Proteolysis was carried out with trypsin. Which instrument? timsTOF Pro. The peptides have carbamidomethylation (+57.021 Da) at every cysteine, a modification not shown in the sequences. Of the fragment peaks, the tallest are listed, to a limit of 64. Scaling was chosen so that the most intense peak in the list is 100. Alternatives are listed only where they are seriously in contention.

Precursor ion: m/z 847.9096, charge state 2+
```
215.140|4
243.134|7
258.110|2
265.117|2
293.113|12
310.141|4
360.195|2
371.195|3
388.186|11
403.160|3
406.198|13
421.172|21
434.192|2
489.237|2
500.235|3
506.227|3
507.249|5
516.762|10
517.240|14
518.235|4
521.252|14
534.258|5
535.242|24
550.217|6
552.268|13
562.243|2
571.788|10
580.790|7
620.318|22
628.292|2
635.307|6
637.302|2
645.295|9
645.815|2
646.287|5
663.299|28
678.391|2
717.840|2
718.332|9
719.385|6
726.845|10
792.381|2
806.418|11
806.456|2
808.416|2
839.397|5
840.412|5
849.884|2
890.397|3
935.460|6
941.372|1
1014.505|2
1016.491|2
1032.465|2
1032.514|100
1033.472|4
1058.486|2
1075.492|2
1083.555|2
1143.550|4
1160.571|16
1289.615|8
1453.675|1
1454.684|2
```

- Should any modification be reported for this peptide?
  No modification to report.

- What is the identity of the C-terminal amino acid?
  Arginine [R].

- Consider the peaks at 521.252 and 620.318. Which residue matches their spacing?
  The difference is 99.066, which corresponds to valine (V), residue mass 99.068.

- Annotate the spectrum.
  y4+ = 521.252, y5+ = 620.318, y6+ = 719.385, y7+ = 806.418, y8+ = 935.460, y9+ = 1032.514, y9++ = 516.762, y10+ = 1160.571, y10++ = 580.790, y11+ = 1289.615, y12++ = 726.845, b2+ = 243.134, b3+ = 406.198, b4+ = 535.242, b5+ = 663.299, b9+ = 1075.492, y9-H2O+ = 1014.505, y10-NH3+ = 1143.550, y10-H2O++ = 571.788, y12-H2O++ = 717.840, y12-NH3++ = 718.332, b3-H2O+ = 388.186, b5-H2O+ = 645.295, a2+ = 215.140, a4+ = 507.249, a5+ = 635.307, precursor-NH3++ = 839.397, int. EQ = 258.110, int. YE-CO = 265.117, int. YE = 293.113, int. YEQ-H2O = 403.160, int. YEQ = 421.172, int. IYEQ = 534.258

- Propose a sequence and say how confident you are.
  EIYEQPESVVNTMR (99%)

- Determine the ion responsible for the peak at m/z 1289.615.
  Peak m/z 1289.615 -> y11+: the last 11 residues (EQPESVVNTMR), charge 1+.

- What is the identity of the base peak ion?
  That's y9+ at m/z 1032.514, in other words the last 9 residues (PESVVNTMR), charge 1+.

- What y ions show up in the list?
  y4, y5, y6, y7, y8, y9, y10, y11 and y12.

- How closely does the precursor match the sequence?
  The deviation from the calculated m/z of 847.9063 is +3.8 ppm.